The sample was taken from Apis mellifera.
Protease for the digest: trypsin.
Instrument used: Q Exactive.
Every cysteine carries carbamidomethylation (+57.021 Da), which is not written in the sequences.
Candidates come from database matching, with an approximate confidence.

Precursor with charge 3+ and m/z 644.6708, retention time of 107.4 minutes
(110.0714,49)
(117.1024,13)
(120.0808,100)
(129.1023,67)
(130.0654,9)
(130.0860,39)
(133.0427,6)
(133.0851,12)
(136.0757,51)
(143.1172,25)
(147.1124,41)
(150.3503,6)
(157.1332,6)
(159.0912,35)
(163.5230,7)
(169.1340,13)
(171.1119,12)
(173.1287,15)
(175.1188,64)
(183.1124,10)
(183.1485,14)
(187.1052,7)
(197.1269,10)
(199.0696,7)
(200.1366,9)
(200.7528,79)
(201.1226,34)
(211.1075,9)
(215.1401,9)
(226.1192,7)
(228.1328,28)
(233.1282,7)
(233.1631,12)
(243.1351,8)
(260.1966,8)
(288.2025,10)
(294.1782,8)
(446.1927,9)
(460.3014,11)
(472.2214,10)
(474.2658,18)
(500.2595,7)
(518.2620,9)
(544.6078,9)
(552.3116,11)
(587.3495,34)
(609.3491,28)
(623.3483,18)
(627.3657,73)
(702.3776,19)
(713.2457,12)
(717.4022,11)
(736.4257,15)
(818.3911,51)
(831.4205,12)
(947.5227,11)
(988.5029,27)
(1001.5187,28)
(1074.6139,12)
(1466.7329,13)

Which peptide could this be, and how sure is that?
- RPYTWNLGLEDIGIER (firm)

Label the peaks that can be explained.
136.0757 = immonium Y, 159.0912 = immonium W, 175.1188 = y1, 294.1782 = y5++, 474.2658 = y4, 500.2595 = b4-H2O, 587.3495 = y5, 702.3776 = y6, 818.3911 = b6, 831.4205 = y7, 988.5029 = b8, 1001.5187 = y9

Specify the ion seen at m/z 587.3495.
That peak, m/z 587.3495, is y5: the last 5 residues (IGIER), charge 1+.

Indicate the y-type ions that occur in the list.
y1, y4, y5, y6, y7 and y9.

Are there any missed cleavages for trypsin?
None.